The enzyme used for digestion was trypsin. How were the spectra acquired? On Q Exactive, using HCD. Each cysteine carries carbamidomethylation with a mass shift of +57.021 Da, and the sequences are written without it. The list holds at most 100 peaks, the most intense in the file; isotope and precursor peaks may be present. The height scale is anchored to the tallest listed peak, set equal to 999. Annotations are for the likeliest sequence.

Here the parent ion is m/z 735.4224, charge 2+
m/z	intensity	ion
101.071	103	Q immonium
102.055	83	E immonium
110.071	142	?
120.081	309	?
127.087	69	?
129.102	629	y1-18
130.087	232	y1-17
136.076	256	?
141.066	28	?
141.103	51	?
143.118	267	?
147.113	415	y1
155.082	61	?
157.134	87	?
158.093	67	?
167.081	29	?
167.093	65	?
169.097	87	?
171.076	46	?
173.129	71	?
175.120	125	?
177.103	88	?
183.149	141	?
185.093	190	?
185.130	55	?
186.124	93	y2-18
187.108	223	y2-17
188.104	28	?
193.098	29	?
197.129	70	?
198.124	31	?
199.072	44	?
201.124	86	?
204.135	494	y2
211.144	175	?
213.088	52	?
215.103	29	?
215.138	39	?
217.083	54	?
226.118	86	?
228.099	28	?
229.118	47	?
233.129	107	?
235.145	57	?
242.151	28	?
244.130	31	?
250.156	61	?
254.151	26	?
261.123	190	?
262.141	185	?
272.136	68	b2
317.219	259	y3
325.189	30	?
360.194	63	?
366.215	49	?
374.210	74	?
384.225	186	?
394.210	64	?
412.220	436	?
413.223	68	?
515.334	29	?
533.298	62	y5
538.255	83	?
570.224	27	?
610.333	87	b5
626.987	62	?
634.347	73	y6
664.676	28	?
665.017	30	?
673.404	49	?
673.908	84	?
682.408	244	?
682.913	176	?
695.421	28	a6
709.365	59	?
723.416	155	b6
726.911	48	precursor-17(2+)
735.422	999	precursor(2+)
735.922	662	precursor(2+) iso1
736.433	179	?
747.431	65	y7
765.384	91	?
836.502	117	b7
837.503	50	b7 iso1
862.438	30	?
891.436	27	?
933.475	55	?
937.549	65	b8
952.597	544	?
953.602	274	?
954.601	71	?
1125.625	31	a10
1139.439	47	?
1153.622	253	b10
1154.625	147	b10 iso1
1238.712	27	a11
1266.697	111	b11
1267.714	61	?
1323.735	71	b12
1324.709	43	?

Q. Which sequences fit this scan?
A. RDQPIILTSELGK (0.99)

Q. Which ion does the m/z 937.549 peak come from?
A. m/z 937.549 is b8: the first 8 residues (RDQPIILT), charge 1+.